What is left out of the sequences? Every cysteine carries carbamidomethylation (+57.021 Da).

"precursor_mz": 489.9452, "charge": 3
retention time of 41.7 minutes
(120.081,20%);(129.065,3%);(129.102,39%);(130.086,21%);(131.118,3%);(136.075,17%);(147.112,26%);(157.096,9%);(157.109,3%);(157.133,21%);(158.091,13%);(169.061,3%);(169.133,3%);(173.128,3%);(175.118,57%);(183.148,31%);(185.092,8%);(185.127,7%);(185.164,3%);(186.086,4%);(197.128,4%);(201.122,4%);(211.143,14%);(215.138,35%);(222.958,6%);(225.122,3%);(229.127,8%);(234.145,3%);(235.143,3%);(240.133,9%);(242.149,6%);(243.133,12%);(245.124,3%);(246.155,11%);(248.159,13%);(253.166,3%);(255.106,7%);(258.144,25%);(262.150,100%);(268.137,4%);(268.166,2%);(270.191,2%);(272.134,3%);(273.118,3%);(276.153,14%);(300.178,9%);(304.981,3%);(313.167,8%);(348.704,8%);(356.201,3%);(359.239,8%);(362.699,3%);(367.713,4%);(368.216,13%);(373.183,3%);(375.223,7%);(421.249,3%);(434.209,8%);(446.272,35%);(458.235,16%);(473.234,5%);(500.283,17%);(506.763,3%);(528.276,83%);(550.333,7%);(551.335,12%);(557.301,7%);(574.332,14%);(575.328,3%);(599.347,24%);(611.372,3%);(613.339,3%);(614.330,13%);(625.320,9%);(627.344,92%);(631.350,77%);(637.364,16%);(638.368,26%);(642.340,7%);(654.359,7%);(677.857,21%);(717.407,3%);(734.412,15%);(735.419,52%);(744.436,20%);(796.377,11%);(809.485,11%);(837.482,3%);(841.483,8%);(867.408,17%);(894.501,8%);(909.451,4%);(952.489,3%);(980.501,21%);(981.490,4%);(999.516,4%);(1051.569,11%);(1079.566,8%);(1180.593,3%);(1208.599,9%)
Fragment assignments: {"157.109": "y(1)-H2O", "158.091": "y(1)-NH3", "175.118": "y(1)", "229.127": "y(2)-NH3", "246.155": "y(2)", "253.166": "b(2)-NH3", "255.106": "internal GQS-H2O", "268.166": "internal PLG", "270.191": "b(2)", "273.118": "internal GQS", "359.239": "y(3)", "362.699": "b(6)^2", "421.249": "y(8)^2", "446.272": "y(4)", "500.283": "a(4)", "528.276": "b(4)", "557.301": "y(5)-NH3", "574.332": "y(5)", "599.347": "a(5)", "613.339": "y(6)-H2O", "614.330": "y(6)-NH3", "627.344": "b(5)", "631.350": "y(6)", "734.412": "precursor^2", "744.436": "y(7)", "809.485": "a(7)", "837.482": "b(7)", "841.483": "y(8)", "894.501": "b(8)"}
Likeliest peptide: LREEVPLGQSIAR
Probability: 99%
Modified residues: none | Chemical formula: C63H110N20O20 | Calculated monoisotopic mass: 1466.8205 Da | Precursor error: -4.6 ppm | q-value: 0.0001 | Observed mass: 1466.814 Da

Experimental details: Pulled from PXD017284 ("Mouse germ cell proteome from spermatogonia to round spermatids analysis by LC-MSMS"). The sample originates from Mus musculus. Conditions of this sample: material: male germ cells; fraction: fraction 3. The peptides come from proteins digested with trypsin. Setup: Q Exactive HF, HCD.